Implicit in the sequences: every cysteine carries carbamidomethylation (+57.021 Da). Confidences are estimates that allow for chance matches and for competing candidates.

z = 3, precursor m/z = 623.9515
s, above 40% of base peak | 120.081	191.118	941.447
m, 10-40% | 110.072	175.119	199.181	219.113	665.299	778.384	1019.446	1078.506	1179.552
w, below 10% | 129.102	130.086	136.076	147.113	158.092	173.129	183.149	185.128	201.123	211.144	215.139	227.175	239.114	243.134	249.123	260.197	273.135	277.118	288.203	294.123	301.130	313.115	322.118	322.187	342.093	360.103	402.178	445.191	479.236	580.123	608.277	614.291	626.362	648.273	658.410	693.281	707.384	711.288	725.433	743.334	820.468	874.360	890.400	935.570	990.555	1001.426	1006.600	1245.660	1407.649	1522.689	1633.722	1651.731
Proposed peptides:
1) AFEDDLTHYLGENW[Trp->Kynurenin]R: 0.90
Mass error: -0.1 ppm | Bonds covered: 10 of 14 | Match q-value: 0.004 | Neutral mass: 1868.833 Da | Order not fixed by the main ion series: A1-F2, D4-L6, N13-W14
Fragment annotation: imm H 110.07 | imm F 120.08 | imm Y 136.08 | y1-NH3 158.09 | y1 175.12 | a2 191.12 | internal-LT 215.14 | b2 219.11 | internal-TH 239.11 | internal-FE-CO 249.12 | internal-HY-CO 273.14 | internal-FE 277.12 | internal-HY 301.13 | internal-EDD-H2O 342.09 | internal-EDD 360.10 | internal-THY 402.18 | internal-DDLT 445.19 | y3 479.24 | y4 608.28 | y5-NH3 648.27 | y5 665.30 | y6 778.38 | y7 941.45 | y8 1078.51 | y9 1179.55 | y12 1522.69 | y13-H2O 1633.72 | y13 1651.73

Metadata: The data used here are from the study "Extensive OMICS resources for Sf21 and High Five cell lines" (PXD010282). The study's record names Spodoptera frugiperda and Trichoplusia ni. Experimental condition: strain: Sf21; material: cells; extract: tryptic peptides, high pH reversed-phase prefractionated; method: MaxQuant Andromeda peak list, HCD FTMS. Proteins were digested with trypsin. Processing: isotope clusters collapsed and converted to charge 1; other peaks left as measured.